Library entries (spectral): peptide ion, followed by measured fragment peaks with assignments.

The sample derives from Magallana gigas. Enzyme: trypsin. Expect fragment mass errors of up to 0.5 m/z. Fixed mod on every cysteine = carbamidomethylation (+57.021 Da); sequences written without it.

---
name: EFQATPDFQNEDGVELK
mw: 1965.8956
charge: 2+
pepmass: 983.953
peak_list:
- {x: 387.2, abundance: 6, assignment: "b3-H2O"}
- {x: 389.3, abundance: 3, assignment: "y3"}
- {x: 405.3, abundance: 3}
- {x: 458.2, abundance: 4, assignment: "b4-H2O"}
- {x: 476.3, abundance: 3, assignment: "b4"}
- {x: 488.3, abundance: 2, assignment: "y4"}
- {x: 541.2, abundance: 7}
- {x: 542.2, abundance: 3}
- {x: 545.3, abundance: 5, assignment: "y5"}
- {x: 559.2, abundance: 21, assignment: "b5-H2O"}
- {x: 560.3, abundance: 5}
- {x: 577.2, abundance: 15, assignment: "b5"}
- {x: 578.2, abundance: 3, assignment: "b5 13C"}
- {x: 660.4, abundance: 3, assignment: "y6"}
- {x: 696.0, abundance: 5}
- {x: 746.6, abundance: 7}
- {x: 772.8, abundance: 3}
- {x: 789.5, abundance: 2}
- {x: 837.4, abundance: 2}
- {x: 845.8, abundance: 6, assignment: "y15++"}
- {x: 846.5, abundance: 7}
- {x: 879.8, abundance: 2}
- {x: 885.5, abundance: 5}
- {x: 901.8, abundance: 2}
- {x: 903.4, abundance: 8, assignment: "y8"}
- {x: 904.4, abundance: 4, assignment: "y8 13C"}
- {x: 918.3, abundance: 2, assignment: "b8-H2O"}
- {x: 919.8, abundance: 3}
- {x: 920.6, abundance: 2}
- {x: 926.7, abundance: 3}
- {x: 927.7, abundance: 2}
- {x: 936.4, abundance: 4, assignment: "b8"}
- {x: 943.6, abundance: 3}
- {x: 960.5, abundance: 2}
- {x: 962.0, abundance: 3}
- {x: 966.2, abundance: 36}
- {x: 967.0, abundance: 9}
- {x: 972.0, abundance: 4}
- {x: 975.0, abundance: 2, assignment: "prec-H2O++"}
- {x: 1012.6, abundance: 4}
- {x: 1014.5, abundance: 2, assignment: "y9-NH3"}
- {x: 1031.4, abundance: 5, assignment: "y9"}
- {x: 1032.5, abundance: 4, assignment: "y9 13C"}
- {x: 1046.5, abundance: 2, assignment: "b9-H2O"}
- {x: 1047.5, abundance: 2}
- {x: 1064.4, abundance: 2, assignment: "b9"}
- {x: 1116.5, abundance: 2}
- {x: 1131.5, abundance: 2}
- {x: 1178.5, abundance: 7}
- {x: 1293.7, abundance: 3}
- {x: 1294.7, abundance: 2}
- {x: 1373.6, abundance: 3, assignment: "y12-NH3"}
- {x: 1374.6, abundance: 2, assignment: "y12-NH3 13C"}
- {x: 1390.6, abundance: 100, assignment: "y12"}
- {x: 1391.6, abundance: 79, assignment: "y12 13C"}
- {x: 1392.6, abundance: 21}
- {x: 1422.4, abundance: 4, assignment: "b12"}
- {x: 1491.8, abundance: 12, assignment: "y13"}
- {x: 1492.7, abundance: 8, assignment: "y13 13C"}
- {x: 1493.7, abundance: 3}
- {x: 1562.7, abundance: 6, assignment: "y14"}
- {x: 1563.8, abundance: 5, assignment: "y14 13C"}
- {x: 1564.7, abundance: 2}
- {x: 1578.8, abundance: 3, assignment: "b14"}
Confidence: 99%

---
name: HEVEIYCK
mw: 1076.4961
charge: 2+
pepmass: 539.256
peak_list:
- {x: 221.2, abundance: 4}
- {x: 249.1, abundance: 10, assignment: "b2-H2O"}
- {x: 267.2, abundance: 16, assignment: "b2"}
- {x: 307.2, abundance: 7, assignment: "y2"}
- {x: 348.2, abundance: 7, assignment: "b3-H2O"}
- {x: 366.3, abundance: 4, assignment: "b3"}
- {x: 371.1, abundance: 3}
- {x: 394.4, abundance: 3}
- {x: 403.1, abundance: 10}
- {x: 430.5, abundance: 4}
- {x: 432.4, abundance: 3}
- {x: 437.4, abundance: 30}
- {x: 442.5, abundance: 4}
- {x: 446.4, abundance: 5}
- {x: 466.5, abundance: 4}
- {x: 470.2, abundance: 9, assignment: "y3"}
- {x: 471.4, abundance: 5}
- {x: 478.3, abundance: 3}
- {x: 481.9, abundance: 5}
- {x: 486.2, abundance: 4}
- {x: 487.2, abundance: 4}
- {x: 494.0, abundance: 8}
- {x: 495.2, abundance: 8, assignment: "b4"}
- {x: 496.3, abundance: 4}
- {x: 503.0, abundance: 4}
- {x: 504.0, abundance: 7}
- {x: 506.1, abundance: 6}
- {x: 508.2, abundance: 5}
- {x: 511.4, abundance: 3}
- {x: 512.8, abundance: 7}
- {x: 516.4, abundance: 7}
- {x: 517.3, abundance: 4}
- {x: 521.4, abundance: 100}
- {x: 522.3, abundance: 7}
- {x: 523.6, abundance: 6}
- {x: 524.2, abundance: 3}
- {x: 526.9, abundance: 13}
- {x: 527.7, abundance: 12}
- {x: 528.4, abundance: 5}
- {x: 529.6, abundance: 18}
- {x: 530.5, abundance: 54, assignment: "prec-H2O++"}
- {x: 531.4, abundance: 4}
- {x: 532.6, abundance: 4}
- {x: 562.3, abundance: 8}
- {x: 583.2, abundance: 10, assignment: "y4"}
- {x: 608.2, abundance: 12, assignment: "b5"}
- {x: 609.3, abundance: 4, assignment: "b5 13C"}
- {x: 643.4, abundance: 4}
- {x: 675.4, abundance: 4}
- {x: 708.1, abundance: 5}
- {x: 710.3, abundance: 4}
- {x: 712.3, abundance: 16, assignment: "y5"}
- {x: 714.6, abundance: 6}
- {x: 771.4, abundance: 15, assignment: "b6"}
- {x: 772.4, abundance: 4, assignment: "b6 13C"}
- {x: 790.4, abundance: 5}
- {x: 811.4, abundance: 51, assignment: "y6"}
- {x: 812.4, abundance: 23, assignment: "y6 13C"}
- {x: 844.5, abundance: 5}
- {x: 849.4, abundance: 7}
- {x: 891.4, abundance: 13}
- {x: 931.4, abundance: 9, assignment: "b7"}
- {x: 940.5, abundance: 17, assignment: "y7"}
- {x: 941.4, abundance: 9, assignment: "y7 13C"}
Confidence: 99%

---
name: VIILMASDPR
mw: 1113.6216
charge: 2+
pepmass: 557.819
peak_list:
- {x: 272.3, abundance: 38, assignment: "y2"}
- {x: 326.3, abundance: 9, assignment: "b3"}
- {x: 387.3, abundance: 9, assignment: "y3"}
- {x: 411.4, abundance: 9, assignment: "a4"}
- {x: 429.4, abundance: 13}
- {x: 438.3, abundance: 9}
- {x: 439.4, abundance: 14, assignment: "b4"}
- {x: 444.2, abundance: 34}
- {x: 451.7, abundance: 8}
- {x: 460.4, abundance: 9}
- {x: 474.4, abundance: 17, assignment: "y4"}
- {x: 482.6, abundance: 10}
- {x: 495.4, abundance: 8}
- {x: 496.1, abundance: 8}
- {x: 499.5, abundance: 38}
- {x: 500.5, abundance: 9}
- {x: 522.4, abundance: 7}
- {x: 530.4, abundance: 9}
- {x: 535.8, abundance: 16}
- {x: 539.3, abundance: 20}
- {x: 540.3, abundance: 24}
- {x: 542.5, abundance: 11}
- {x: 545.2, abundance: 38, assignment: "y5"}
- {x: 546.2, abundance: 12, assignment: "y5 13C"}
- {x: 548.1, abundance: 57}
- {x: 548.8, abundance: 63, assignment: "prec-H2O++"}
- {x: 549.5, abundance: 35}
- {x: 570.4, abundance: 12, assignment: "b5"}
- {x: 605.5, abundance: 8}
- {x: 611.3, abundance: 10}
- {x: 618.3, abundance: 9}
- {x: 625.3, abundance: 9}
- {x: 631.4, abundance: 20}
- {x: 641.5, abundance: 17, assignment: "b6"}
- {x: 651.5, abundance: 24}
- {x: 654.3, abundance: 7}
- {x: 655.3, abundance: 8}
- {x: 658.5, abundance: 8}
- {x: 664.4, abundance: 10}
- {x: 665.6, abundance: 26}
- {x: 673.4, abundance: 9}
- {x: 676.3, abundance: 30, assignment: "y6"}
- {x: 682.4, abundance: 8}
- {x: 686.9, abundance: 25}
- {x: 697.6, abundance: 9}
- {x: 709.5, abundance: 7}
- {x: 710.5, abundance: 10, assignment: "b7-H2O"}
- {x: 718.6, abundance: 7}
- {x: 719.8, abundance: 12}
- {x: 723.7, abundance: 15}
- {x: 728.5, abundance: 15, assignment: "b7"}
- {x: 735.1, abundance: 12}
- {x: 736.5, abundance: 100}
- {x: 744.5, abundance: 30}
- {x: 745.5, abundance: 14}
- {x: 772.6, abundance: 7}
- {x: 787.0, abundance: 18}
- {x: 789.5, abundance: 18, assignment: "y7"}
- {x: 792.0, abundance: 16}
- {x: 801.4, abundance: 8}
- {x: 802.5, abundance: 7}
- {x: 843.5, abundance: 37, assignment: "b8"}
- {x: 887.5, abundance: 20}
- {x: 902.5, abundance: 22, assignment: "y8"}
Confidence: 99%

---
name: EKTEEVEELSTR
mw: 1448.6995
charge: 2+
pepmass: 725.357
peak_list:
- {x: 240.2, abundance: 3, assignment: "b2-H2O"}
- {x: 341.3, abundance: 1}
- {x: 351.3, abundance: 1}
- {x: 363.3, abundance: 3, assignment: "y3"}
- {x: 452.2, abundance: 2}
- {x: 469.4, abundance: 1}
- {x: 470.3, abundance: 1}
- {x: 476.3, abundance: 4, assignment: "y4"}
- {x: 488.2, abundance: 1}
- {x: 523.3, abundance: 1}
- {x: 578.7, abundance: 1}
- {x: 581.3, abundance: 1}
- {x: 587.5, abundance: 1}
- {x: 599.3, abundance: 2}
- {x: 603.8, abundance: 2}
- {x: 605.3, abundance: 5, assignment: "y5"}
- {x: 606.4, abundance: 1, assignment: "y5 13C"}
- {x: 617.3, abundance: 1}
- {x: 617.9, abundance: 4}
- {x: 657.7, abundance: 1}
- {x: 660.7, abundance: 3, assignment: "y11++"}
- {x: 661.4, abundance: 2}
- {x: 680.6, abundance: 2}
- {x: 681.5, abundance: 2}
- {x: 684.6, abundance: 1}
- {x: 689.4, abundance: 2}
- {x: 692.3, abundance: 2}
- {x: 693.1, abundance: 1}
- {x: 698.5, abundance: 5, assignment: "b6-H2O"}
- {x: 699.4, abundance: 3}
- {x: 700.3, abundance: 2}
- {x: 703.4, abundance: 2}
- {x: 704.6, abundance: 6}
- {x: 707.5, abundance: 17}
- {x: 708.5, abundance: 3}
- {x: 711.0, abundance: 2}
- {x: 713.4, abundance: 2}
- {x: 716.5, abundance: 100, assignment: "prec-H2O++"}
- {x: 717.5, abundance: 5}
- {x: 734.4, abundance: 9, assignment: "y6"}
- {x: 735.3, abundance: 3, assignment: "y6 13C"}
- {x: 825.7, abundance: 1}
- {x: 833.5, abundance: 9, assignment: "y7"}
- {x: 834.5, abundance: 4, assignment: "y7 13C"}
- {x: 837.6, abundance: 11}
- {x: 838.4, abundance: 2}
- {x: 845.3, abundance: 7, assignment: "b7"}
- {x: 874.0, abundance: 1}
- {x: 875.0, abundance: 4}
- {x: 880.6, abundance: 2}
- {x: 944.6, abundance: 1}
- {x: 962.4, abundance: 5, assignment: "y8"}
- {x: 963.4, abundance: 2, assignment: "y8 13C"}
- {x: 964.4, abundance: 3}
- {x: 974.4, abundance: 1, assignment: "b8"}
- {x: 1051.4, abundance: 2}
- {x: 1069.5, abundance: 1}
- {x: 1091.5, abundance: 5, assignment: "y9"}
- {x: 1092.5, abundance: 3, assignment: "y9 13C"}
- {x: 1156.6, abundance: 1}
- {x: 1174.6, abundance: 3}
- {x: 1175.6, abundance: 1}
- {x: 1192.5, abundance: 9, assignment: "y10"}
- {x: 1193.6, abundance: 6, assignment: "y10 13C"}
Confidence: 99%

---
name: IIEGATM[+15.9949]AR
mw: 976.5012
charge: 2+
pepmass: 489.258
peak_list:
- {x: 175.1, abundance: 2}
- {x: 199.2, abundance: 21, assignment: "a2"}
- {x: 200.1, abundance: 1}
- {x: 227.2, abundance: 24, assignment: "b2"}
- {x: 228.2, abundance: 1}
- {x: 246.2, abundance: 4, assignment: "y2"}
- {x: 262.2, abundance: 2}
- {x: 353.3, abundance: 1}
- {x: 355.4, abundance: 1}
- {x: 356.3, abundance: 9, assignment: "b3"}
- {x: 358.3, abundance: 2}
- {x: 361.0, abundance: 1}
- {x: 367.3, abundance: 8, assignment: "y7-H2O++"}
- {x: 371.3, abundance: 2}
- {x: 376.3, abundance: 13, assignment: "y7++ or y3-NH3"}
- {x: 389.8, abundance: 2}
- {x: 393.3, abundance: 3, assignment: "y3"}
- {x: 401.2, abundance: 1}
- {x: 413.3, abundance: 2, assignment: "b4"}
- {x: 414.9, abundance: 1}
- {x: 420.2, abundance: 1}
- {x: 430.3, abundance: 7}
- {x: 431.4, abundance: 1}
- {x: 432.8, abundance: 6, assignment: "y8++"}
- {x: 436.3, abundance: 1}
- {x: 439.3, abundance: 2}
- {x: 445.3, abundance: 1}
- {x: 453.6, abundance: 2}
- {x: 454.3, abundance: 8}
- {x: 455.2, abundance: 1}
- {x: 456.3, abundance: 4, assignment: "a5"}
- {x: 457.4, abundance: 3}
- {x: 463.1, abundance: 1}
- {x: 464.8, abundance: 2}
- {x: 465.6, abundance: 3}
- {x: 466.3, abundance: 2, assignment: "b5-H2O"}
- {x: 467.4, abundance: 1}
- {x: 470.3, abundance: 2}
- {x: 471.4, abundance: 8}
- {x: 472.2, abundance: 3}
- {x: 473.3, abundance: 1}
- {x: 475.0, abundance: 1}
- {x: 477.4, abundance: 3}
- {x: 480.3, abundance: 62, assignment: "prec-H2O++"}
- {x: 481.3, abundance: 2}
- {x: 482.6, abundance: 1}
- {x: 494.2, abundance: 2, assignment: "y4"}
- {x: 519.2, abundance: 2}
- {x: 559.4, abundance: 1}
- {x: 561.6, abundance: 1}
- {x: 565.2, abundance: 4, assignment: "y5"}
- {x: 567.3, abundance: 1}
- {x: 585.2, abundance: 2}
- {x: 618.3, abundance: 2}
- {x: 622.3, abundance: 29, assignment: "y6"}
- {x: 623.3, abundance: 5, assignment: "y6 13C"}
- {x: 649.4, abundance: 2}
- {x: 732.4, abundance: 3, assignment: "b7"}
- {x: 733.3, abundance: 3, assignment: "y7-H2O"}
- {x: 751.3, abundance: 100, assignment: "y7"}
- {x: 752.3, abundance: 16, assignment: "y7 13C"}
- {x: 778.4, abundance: 2}
- {x: 803.3, abundance: 1}
- {x: 864.4, abundance: 2}
Confidence: 99%